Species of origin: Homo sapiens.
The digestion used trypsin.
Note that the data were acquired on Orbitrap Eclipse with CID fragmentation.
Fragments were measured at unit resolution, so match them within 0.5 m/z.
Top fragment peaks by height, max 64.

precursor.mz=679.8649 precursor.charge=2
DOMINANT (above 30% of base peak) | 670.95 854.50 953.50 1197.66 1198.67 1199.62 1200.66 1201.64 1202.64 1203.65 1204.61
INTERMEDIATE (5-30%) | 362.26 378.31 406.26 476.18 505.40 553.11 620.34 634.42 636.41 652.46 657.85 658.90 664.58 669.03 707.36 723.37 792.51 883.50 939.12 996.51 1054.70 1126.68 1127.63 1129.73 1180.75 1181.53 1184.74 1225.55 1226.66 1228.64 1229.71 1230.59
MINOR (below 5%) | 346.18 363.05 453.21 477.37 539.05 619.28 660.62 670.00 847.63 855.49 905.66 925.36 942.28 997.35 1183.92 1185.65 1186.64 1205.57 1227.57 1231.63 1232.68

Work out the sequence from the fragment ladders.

With a charge of 2+, the precursor at m/z 679.8649 amounts to 1357.715 Da as a neutral molecule.

From a start of water plus a proton (19.018), the y ions read from the C-terminal end:
y? 636.41: +617.39 = unidentified residues
y? 707.36: +70.95 = A
y? 854.50: +147.14 = F
y? 953.50: +99.00 = V
End of the y ladder to MH+: 405.22 = T with the terminal +304.21

Start at 1.007 (a proton) and follow the b series from the N-terminus:
b1 406.26: +405.25 = T with the terminal +304.21
b2 505.40: +99.14 = V
b3 652.46: +147.06 = F
b4 723.37: +70.91 = A
b5 883.50: +160.13 = C(+57.02)
b6 996.51: +113.01 = L/I
b7 1127.63: +131.12 = M
b8 1184.74: +57.11 = G
From the last b ion up to MH+ less water: 155.97 = R

The peptide matched here is [+304.2071]-TVFAC[+57.0215]LMGR; its mass is calculated as 1357.717 Da. Note that the steps do not separate L from I.

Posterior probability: 0.99
Peak identities: 636.41 (y5+); 707.36 (y6+); 854.50 (y7+); 953.50 (y8+); 406.26 (b1+); 505.40 (b2+); 652.46 (b3+); 723.37 (b4+); 883.50 (b5+); 996.51 (b6+); 1127.63 (b7+); 1184.74 (b8+); 346.18 (y3-NH3+); 619.28 (y5-NH3+); 634.42 (b3-H2O+); 378.31 (a1+); 670.95 (prec-H2O++); 997.35 (b6+ 13C); 1185.65 (b8+ 13C)